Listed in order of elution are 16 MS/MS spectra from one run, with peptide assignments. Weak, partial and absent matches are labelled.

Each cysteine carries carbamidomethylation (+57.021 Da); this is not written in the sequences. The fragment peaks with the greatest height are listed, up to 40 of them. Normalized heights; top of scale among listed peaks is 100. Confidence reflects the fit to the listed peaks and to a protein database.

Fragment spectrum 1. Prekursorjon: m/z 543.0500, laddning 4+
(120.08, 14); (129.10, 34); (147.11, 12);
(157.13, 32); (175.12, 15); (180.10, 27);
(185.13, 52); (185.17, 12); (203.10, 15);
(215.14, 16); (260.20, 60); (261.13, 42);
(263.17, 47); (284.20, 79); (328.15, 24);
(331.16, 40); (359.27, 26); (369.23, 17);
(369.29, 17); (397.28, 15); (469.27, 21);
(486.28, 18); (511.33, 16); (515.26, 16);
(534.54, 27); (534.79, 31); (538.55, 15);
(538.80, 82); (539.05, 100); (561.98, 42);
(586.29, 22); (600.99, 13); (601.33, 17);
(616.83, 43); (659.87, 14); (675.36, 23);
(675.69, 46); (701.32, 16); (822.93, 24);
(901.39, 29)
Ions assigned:
y1: 175.12
y4 2+: 263.17
y3: 369.23
b8 2+: 469.27
b4: 486.28
p-H2O 4+: 538.55
p-NH3 4+: 538.80
p-NH3 4+ 13C: 539.05
y17 3+: 561.98
b18 3+: 600.99
y13 2+: 616.83
b13 2+: 659.87
b17 2+: 822.93
Best candidate: KSNRPPTRPIGGGPGGDRPPR
Certainty: fairly high
Close rivals: none found
Bonds covered: 6 of 20 | Protein: Plectin/eS10 N-terminal domain-containing protein (AXG93_773s1910, A0A176WA08)

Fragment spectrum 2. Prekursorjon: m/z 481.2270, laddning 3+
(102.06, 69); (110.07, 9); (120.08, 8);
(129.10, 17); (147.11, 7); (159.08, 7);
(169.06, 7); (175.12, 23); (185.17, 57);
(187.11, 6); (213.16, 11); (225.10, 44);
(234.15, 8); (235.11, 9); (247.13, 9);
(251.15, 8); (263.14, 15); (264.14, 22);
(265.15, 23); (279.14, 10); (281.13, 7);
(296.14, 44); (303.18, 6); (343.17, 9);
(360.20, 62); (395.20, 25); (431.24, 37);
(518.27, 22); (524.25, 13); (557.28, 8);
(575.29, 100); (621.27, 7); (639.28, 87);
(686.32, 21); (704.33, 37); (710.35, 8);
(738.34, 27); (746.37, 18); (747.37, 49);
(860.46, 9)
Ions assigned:
imm(E): 102.06
imm(H): 110.07
internal-SA: 159.08
y1: 175.12
b2: 225.10
y6-H2O 2+: 279.14
b3: 296.14
y2: 303.18
y3-NH3: 343.17
y3: 360.20
b4: 395.20
y4: 431.24
y5: 518.27
b5: 524.25
y6-H2O: 557.28
y6: 575.29
b6-H2O: 621.27
b6: 639.28
y7-H2O: 686.32
y7: 704.33
a7: 710.35
b7: 738.34
Best candidate: SHAVEDVEGSAGQR
Certainty: high
Close rivals: none found
Bonds covered: 12 of 13

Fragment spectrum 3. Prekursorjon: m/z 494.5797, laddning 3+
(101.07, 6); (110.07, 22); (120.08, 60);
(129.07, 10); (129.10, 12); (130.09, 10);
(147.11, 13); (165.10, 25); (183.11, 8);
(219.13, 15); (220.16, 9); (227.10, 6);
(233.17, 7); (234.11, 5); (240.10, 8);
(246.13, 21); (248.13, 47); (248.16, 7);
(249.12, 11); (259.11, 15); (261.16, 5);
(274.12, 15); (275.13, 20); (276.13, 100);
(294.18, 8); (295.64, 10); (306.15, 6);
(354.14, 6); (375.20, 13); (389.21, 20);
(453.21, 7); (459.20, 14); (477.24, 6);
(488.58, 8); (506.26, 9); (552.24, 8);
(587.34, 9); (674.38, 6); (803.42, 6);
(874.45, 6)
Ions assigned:
a1: 101.07
imm(H): 110.07
y1-H2O: 129.10
y1-NH3: 130.09
y1: 147.11
b2-NH3: 240.10
y2: 248.16
y5 2+: 294.18
b5-H2O 2+: 295.64
b3-H2O: 354.14
b4-H2O: 453.21
p-H2O 3+: 488.58
y9 2+: 506.26
b10-H2O 2+: 552.24
y5: 587.34
y6: 674.38
y7: 803.42
y8: 874.45
Best candidate: QQDVHAESPELTK
Certainty: high
Close rivals: none found
Bonds covered: 7 of 12 | Protein: HTH OST-type domain-containing protein (AXG93_3802s1050, A0A176VIK3)

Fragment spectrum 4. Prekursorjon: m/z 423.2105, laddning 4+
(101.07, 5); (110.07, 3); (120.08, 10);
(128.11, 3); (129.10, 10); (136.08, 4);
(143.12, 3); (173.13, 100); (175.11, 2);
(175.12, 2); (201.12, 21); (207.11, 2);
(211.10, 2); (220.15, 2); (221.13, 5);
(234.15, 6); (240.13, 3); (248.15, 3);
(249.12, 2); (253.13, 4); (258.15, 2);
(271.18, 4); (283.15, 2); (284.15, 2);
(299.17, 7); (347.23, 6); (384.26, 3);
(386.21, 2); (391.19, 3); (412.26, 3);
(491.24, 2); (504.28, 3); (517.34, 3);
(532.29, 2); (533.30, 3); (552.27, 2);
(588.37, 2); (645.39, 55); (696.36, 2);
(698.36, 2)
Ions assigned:
imm(H): 110.07
imm(F): 120.08
a2: 173.13
y1: 175.12
b2: 201.12
y3: 391.19
y4: 504.28
y11 2+: 552.27
y6: 698.36
Best candidate: SLEKEGGSGFGHISER
Certainty: fairly high
Close rivals: none found
Bonds covered: 6 of 15
Probable second peptide in the scan: TVGAGIISK, 2+, precursor 423.26. Ions: y2 234.15, b3 258.15, y3 347.23, b5 386.21, y5 517.34, y6 588.37, y7 645.39

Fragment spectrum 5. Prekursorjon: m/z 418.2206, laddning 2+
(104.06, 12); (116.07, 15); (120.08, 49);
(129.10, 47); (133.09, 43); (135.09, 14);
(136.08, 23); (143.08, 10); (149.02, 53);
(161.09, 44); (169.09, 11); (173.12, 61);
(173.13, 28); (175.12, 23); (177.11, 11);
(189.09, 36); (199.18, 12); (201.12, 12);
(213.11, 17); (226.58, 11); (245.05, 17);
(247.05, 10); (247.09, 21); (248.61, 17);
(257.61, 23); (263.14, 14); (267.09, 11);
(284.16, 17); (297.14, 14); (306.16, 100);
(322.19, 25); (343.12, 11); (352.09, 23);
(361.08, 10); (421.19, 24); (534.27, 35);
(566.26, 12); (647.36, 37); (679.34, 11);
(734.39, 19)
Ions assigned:
a2: 161.09
y1: 175.12
b2: 189.09
b3-H2O: 284.16
y2: 306.16
y3: 421.19
y4: 534.27
y5: 647.36
y6: 734.39
Best candidate: TSLIDMR
Certainty: high
Close rivals: none found
Bonds covered: 6 of 6

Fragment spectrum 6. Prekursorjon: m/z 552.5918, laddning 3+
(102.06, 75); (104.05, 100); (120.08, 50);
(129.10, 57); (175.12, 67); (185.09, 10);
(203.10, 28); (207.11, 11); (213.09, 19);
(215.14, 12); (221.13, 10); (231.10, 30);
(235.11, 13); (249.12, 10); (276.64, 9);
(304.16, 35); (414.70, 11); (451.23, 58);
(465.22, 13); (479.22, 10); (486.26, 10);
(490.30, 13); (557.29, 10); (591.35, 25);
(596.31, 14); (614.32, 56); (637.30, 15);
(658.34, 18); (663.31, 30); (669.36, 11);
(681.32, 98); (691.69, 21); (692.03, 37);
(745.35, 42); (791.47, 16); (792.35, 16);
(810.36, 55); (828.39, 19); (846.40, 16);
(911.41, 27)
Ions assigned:
imm(E): 102.06
imm(M): 104.05
imm(F): 120.08
y1: 175.12
internal-TE-CO: 203.10
internal-TE-H2O: 213.09
internal-TF-CO: 221.13
internal-TE: 231.10
internal-TF: 249.12
y4 2+: 276.64
y2: 304.16
b8-H2O 2+: 414.70
y3: 451.23
b9-H2O 2+: 479.22
b5: 557.29
b6-H2O: 596.31
b6: 614.32
y5-H2O: 663.31
y5: 681.32
b7: 745.35
y6-H2O: 792.35
y6: 810.36
b8-H2O: 828.39
b8: 846.40
y7: 911.41
Best candidate: KLDEAGMTEETFER
Certainty: high
Close rivals: none found
Bonds covered: 9 of 13 | Protein: RAF-like serine/threonine-protein kinase PRAF (PRAF, A0A2R6XIK6)
Probable second peptide in the scan: EIHEQPESLTTTLR, 3+, precursor 551.95. Ions: y4 490.30, y5 591.35, b5 637.30, y7 791.47

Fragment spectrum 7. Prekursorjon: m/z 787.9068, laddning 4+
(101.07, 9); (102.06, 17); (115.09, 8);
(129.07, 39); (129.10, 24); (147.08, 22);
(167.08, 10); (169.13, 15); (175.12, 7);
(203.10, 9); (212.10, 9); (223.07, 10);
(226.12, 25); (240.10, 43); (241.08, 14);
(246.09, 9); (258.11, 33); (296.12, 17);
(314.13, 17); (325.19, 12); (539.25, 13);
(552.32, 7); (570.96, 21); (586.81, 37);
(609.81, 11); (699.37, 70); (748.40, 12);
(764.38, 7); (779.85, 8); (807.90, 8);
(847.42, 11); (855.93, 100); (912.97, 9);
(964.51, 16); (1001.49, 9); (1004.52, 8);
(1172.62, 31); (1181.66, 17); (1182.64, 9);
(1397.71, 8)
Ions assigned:
imm(Q): 101.07
a1: 102.06
internal-AG: 129.07
y1-H2O: 129.10
internal-QP: 226.12
b2-H2O: 240.10
b2-NH3: 241.08
b2: 258.11
internal-PSE-H2O: 296.12
internal-PSE: 314.13
internal-QPV: 325.19
internal-PSEPQ: 539.25
internal-PVQNL: 552.32
y17 3+: 570.96
y12 2+: 586.81
y14 2+: 699.37
y7: 748.40
y17-NH3 2+: 847.42
y17 2+: 855.93
y28 3+: 964.51
b29 3+: 1001.49
y10: 1004.52
y12: 1172.62
y14: 1397.71
Best candidate: EQPVQNLSKETALPSEPQPAGQAGSRPGFK
Certainty: low
Close rivals: none found

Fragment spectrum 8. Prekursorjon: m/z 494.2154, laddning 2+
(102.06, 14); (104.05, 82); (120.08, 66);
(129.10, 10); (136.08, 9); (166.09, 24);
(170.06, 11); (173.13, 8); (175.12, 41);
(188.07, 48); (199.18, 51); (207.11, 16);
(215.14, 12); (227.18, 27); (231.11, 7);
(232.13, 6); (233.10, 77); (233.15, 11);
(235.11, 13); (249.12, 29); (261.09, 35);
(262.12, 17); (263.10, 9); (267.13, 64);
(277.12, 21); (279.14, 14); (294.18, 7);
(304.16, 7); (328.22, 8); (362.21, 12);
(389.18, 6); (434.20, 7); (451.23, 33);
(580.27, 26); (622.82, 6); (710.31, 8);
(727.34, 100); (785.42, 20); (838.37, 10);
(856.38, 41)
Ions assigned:
imm(E): 102.06
imm(M): 104.05
imm(F): 120.08
y1: 175.12
a2: 233.10
internal-EF-CO: 249.12
b2: 261.09
internal-EF: 277.12
y2: 304.16
y3-NH3: 434.20
y3: 451.23
y4: 580.27
y5-NH3: 710.31
y5: 727.34
y6-H2O: 838.37
y6: 856.38
Best candidate: MEFEFER
Certainty: high
Close rivals: none found
Bonds covered: 6 of 6

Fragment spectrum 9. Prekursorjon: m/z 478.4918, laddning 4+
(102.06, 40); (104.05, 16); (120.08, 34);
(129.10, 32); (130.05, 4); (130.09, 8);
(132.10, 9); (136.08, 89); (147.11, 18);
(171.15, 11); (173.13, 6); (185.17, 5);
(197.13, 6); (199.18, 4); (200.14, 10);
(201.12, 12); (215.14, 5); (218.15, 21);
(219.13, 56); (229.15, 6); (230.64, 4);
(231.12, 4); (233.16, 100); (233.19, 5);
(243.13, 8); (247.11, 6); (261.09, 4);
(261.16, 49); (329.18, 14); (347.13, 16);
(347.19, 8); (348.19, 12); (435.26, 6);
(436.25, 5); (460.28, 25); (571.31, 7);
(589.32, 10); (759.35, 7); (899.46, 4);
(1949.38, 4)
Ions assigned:
imm(E): 102.06
imm(M): 104.05
y1-H2O: 129.10
y1-NH3: 130.09
imm(Y): 136.08
y1: 147.11
b2: 200.14
y2-NH3: 201.12
y2: 218.15
y4 2+: 230.64
y3-H2O: 329.18
y3: 347.19
y4: 460.28
y5-H2O: 571.31
y5: 589.32
Best candidate: AKDDKIEVMEYELEAK
Certainty: fairly high
Close rivals: none found
Bonds covered: 6 of 15 | Protein: Kinesin motor domain-containing protein (AXG93_4413s1040, A0A176W369)

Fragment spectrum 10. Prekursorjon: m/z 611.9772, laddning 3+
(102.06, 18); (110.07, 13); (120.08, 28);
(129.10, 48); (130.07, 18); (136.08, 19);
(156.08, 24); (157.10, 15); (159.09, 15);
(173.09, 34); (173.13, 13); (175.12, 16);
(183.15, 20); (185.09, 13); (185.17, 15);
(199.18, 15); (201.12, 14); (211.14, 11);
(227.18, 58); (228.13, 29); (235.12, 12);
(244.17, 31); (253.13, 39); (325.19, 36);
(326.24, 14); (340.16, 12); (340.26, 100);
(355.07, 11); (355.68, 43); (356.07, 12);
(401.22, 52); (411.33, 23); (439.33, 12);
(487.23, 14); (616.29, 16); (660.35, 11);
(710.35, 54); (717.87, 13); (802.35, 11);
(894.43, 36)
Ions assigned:
imm(E): 102.06
y1: 175.12
b2: 228.13
internal-PIN: 325.19
y6 2+: 355.68
y3: 401.22
y6: 710.35
y8: 894.43
Best candidate: LNMSAVPINPSPPDPER
Certainty: fairly high
Close rivals: none found
Bonds covered: 5 of 16 | Protein: AAA+ ATPase domain-containing protein (AXG93_146s1020, A0A176W7G6)

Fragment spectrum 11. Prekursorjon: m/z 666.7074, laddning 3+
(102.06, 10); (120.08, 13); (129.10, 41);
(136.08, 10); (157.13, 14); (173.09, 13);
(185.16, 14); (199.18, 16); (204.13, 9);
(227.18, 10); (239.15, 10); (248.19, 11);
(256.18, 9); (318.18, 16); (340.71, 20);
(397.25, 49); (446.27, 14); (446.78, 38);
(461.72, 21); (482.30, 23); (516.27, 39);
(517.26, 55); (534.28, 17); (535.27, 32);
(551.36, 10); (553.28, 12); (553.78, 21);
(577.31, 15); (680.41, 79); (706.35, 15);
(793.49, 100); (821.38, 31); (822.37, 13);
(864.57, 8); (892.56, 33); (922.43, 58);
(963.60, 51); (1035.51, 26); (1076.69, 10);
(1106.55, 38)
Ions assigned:
imm(E): 102.06
b2-NH3 2+: 120.08
y1-H2O: 129.10
y2: 204.13
b2-NH3: 239.15
b2: 256.18
y3: 318.18
b6 2+: 340.71
b7 2+: 397.25
y4: 446.27
b8 2+: 446.78
y8 2+: 461.72
b9 2+: 482.30
b5: 551.36
y10 2+: 553.78
y5: 577.31
b6: 680.41
y6: 706.35
b7: 793.49
y7: 821.38
a8: 864.57
b8: 892.56
y8: 922.43
b9: 963.60
y9: 1035.51
b10: 1076.69
y10: 1106.55
Best candidate: VRPVVELVALTDEMKNGK
Certainty: high
Close rivals: none found
Bonds covered: 13 of 17 | Protein: 60S ribosomal protein L13 (MARPO_0055s0071, A0A2R6WVD2)

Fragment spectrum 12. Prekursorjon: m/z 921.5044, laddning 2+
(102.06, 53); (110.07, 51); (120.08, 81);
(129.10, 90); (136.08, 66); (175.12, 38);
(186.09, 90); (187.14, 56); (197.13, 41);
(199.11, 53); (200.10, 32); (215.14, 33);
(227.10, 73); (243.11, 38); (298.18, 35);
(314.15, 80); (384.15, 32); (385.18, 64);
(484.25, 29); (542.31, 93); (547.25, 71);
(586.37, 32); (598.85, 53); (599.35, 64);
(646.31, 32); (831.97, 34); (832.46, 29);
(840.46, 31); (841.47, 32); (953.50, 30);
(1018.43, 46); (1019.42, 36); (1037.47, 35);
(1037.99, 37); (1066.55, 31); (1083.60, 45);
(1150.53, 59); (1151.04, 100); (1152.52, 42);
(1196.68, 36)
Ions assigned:
imm(E): 102.06
b2: 200.10
internal-GAN: 243.11
internal-AGAN: 314.15
b10 2+: 542.31
y7: 547.25
b11 2+: 598.85
b6: 599.35
y8: 646.31
b17-NH3 2+: 831.97
b17 2+: 840.46
b8: 841.47
b10: 1083.60
b11: 1196.68
Best candidate: QAKITGEILEIVAGANASG
Certainty: fairly high
Close rivals: none found
Bonds covered: 7 of 18

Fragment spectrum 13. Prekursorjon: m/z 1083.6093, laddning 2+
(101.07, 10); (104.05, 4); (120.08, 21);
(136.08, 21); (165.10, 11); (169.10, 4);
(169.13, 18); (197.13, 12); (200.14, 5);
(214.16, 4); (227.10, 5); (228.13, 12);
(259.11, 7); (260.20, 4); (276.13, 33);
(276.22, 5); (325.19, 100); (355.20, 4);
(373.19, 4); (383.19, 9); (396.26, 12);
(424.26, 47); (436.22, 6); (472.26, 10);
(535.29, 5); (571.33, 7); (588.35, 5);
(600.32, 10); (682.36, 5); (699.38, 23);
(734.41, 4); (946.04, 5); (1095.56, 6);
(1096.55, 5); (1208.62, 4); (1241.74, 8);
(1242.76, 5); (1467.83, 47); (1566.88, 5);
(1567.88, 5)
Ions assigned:
imm(Q): 101.07
imm(F): 120.08
b2-NH3: 259.11
y2: 260.20
b2: 276.13
internal-QPV: 325.19
b3: 373.19
internal-PVQV: 424.26
b4: 472.26
b5: 600.32
b6: 699.38
y13 2+: 734.41
y17 2+: 946.04
y11: 1241.74
y13: 1467.83
Best candidate: FQPVQVPEPTVDETILILK
Certainty: fairly high
Close rivals: none found
Bonds covered: 7 of 18

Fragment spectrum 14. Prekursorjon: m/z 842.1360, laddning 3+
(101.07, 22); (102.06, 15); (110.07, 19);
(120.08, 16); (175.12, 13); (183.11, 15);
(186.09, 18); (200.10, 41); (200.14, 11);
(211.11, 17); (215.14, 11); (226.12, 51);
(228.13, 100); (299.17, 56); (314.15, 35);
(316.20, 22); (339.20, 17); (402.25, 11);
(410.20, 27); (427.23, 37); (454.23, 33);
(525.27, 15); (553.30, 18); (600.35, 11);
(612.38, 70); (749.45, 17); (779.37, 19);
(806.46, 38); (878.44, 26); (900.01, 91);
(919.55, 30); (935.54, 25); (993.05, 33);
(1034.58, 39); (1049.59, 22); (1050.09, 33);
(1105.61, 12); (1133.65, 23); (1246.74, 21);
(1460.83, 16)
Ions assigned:
imm(Q): 101.07
imm(H): 110.07
y1: 175.12
internal-NA: 186.09
internal-AQ: 200.10
a2: 200.14
b2-NH3: 211.11
internal-PQ: 226.12
b2: 228.13
b3: 299.17
internal-NAQ: 314.15
internal-PQI: 339.20
y3: 402.25
b4-NH3: 410.20
b4: 427.23
internal-PQID: 454.23
internal-PQIDV: 553.30
y5: 612.38
y6: 749.45
y7: 806.46
y16 2+: 900.01
y8: 919.55
y17 2+: 935.54
y18 2+: 993.05
y9: 1034.58
y19 2+: 1049.59
y19 2+ 13C: 1050.09
y10: 1133.65
y11: 1246.74
y13: 1460.83
Best candidate: INAQLDAPQIDVLVDLGHPLLNR
Certainty: high
Close rivals: none found
Bonds covered: 16 of 22 | Protein: Uncharacterized protein (AXG93_2587s1170, A0A176WSZ5)

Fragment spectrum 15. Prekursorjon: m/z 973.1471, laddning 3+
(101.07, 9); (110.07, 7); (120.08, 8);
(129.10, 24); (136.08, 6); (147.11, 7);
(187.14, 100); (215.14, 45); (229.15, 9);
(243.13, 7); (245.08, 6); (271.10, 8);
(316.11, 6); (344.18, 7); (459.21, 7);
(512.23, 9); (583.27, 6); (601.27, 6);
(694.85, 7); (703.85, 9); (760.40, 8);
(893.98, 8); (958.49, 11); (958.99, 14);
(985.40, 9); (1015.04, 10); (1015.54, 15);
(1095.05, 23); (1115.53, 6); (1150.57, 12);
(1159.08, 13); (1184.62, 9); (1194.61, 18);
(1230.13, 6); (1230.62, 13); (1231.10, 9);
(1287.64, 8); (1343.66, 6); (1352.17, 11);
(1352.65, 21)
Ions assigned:
imm(Q): 101.07
y1-H2O: 129.10
y1: 147.11
a2: 187.14
b2: 215.14
y2-NH3: 229.15
internal-LE: 243.13
internal-ED: 245.08
internal-EDA: 316.11
b3: 344.18
b4: 459.21
b5-H2O: 512.23
b6-H2O: 583.27
y15 2+: 893.98
y16 2+: 958.49
y16 2+ 13C: 958.99
y17 2+: 1015.04
y17 2+ 13C: 1015.54
y18 2+: 1095.05
y19-NH3 2+: 1150.57
y19 2+: 1159.08
y20 2+: 1194.61
y21 2+: 1230.13
y21 2+ 13C: 1230.62
y22 2+: 1287.64
y23-NH3 2+: 1343.66
y23 2+: 1352.17
Best candidate: TLEDAAQCLEEDDLLRQLMGEQLVK
Certainty: fairly high
Close rivals: none found
Bonds covered: 10 of 24

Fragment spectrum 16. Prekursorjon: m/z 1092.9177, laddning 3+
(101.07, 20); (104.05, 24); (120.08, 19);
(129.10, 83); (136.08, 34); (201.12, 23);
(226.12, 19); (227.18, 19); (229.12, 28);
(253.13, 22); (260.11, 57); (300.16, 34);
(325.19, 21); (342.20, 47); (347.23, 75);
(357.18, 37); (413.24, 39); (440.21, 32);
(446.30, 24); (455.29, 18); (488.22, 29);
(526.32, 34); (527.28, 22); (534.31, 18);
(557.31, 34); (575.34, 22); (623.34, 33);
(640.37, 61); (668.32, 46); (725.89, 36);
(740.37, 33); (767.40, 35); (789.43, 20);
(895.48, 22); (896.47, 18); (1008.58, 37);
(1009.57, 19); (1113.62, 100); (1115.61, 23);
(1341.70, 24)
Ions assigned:
imm(Q): 101.07
imm(M): 104.05
y2-H2O: 201.12
internal-PAG: 226.12
b2: 227.18
internal-ID: 229.12
internal-MQ: 260.11
internal-DLA: 300.16
internal-PAGV: 325.19
b3: 342.20
y3: 347.23
internal-QLD: 357.18
internal-IDLA: 413.24
internal-PAGVD: 440.21
y4: 446.30
b4: 455.29
internal-MQLD: 488.22
b5: 526.32
y11 2+: 557.31
y5: 575.34
b6-NH3: 623.34
b6: 640.37
y7: 789.43
y11: 1113.62
Best candidate: LIDLANPNAQTIDALMQLDLPAGVDVEVKLS
Certainty: fairly high
Close rivals: none found
Bonds covered: 10 of 30 | Protein: Small ribosomal subunit protein uS10c (AXG93_2550s1090, A0A176VN72)

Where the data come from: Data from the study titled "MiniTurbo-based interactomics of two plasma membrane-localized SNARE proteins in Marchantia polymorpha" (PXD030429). Species sampled: Marchantia polymorpha. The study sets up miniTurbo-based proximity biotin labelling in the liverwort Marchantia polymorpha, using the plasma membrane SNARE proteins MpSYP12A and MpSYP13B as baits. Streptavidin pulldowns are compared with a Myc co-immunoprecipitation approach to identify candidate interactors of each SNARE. Proteolysis: trypsin. The peptide ions were fragmented by HCD; the mass spectrometer was Q Exactive.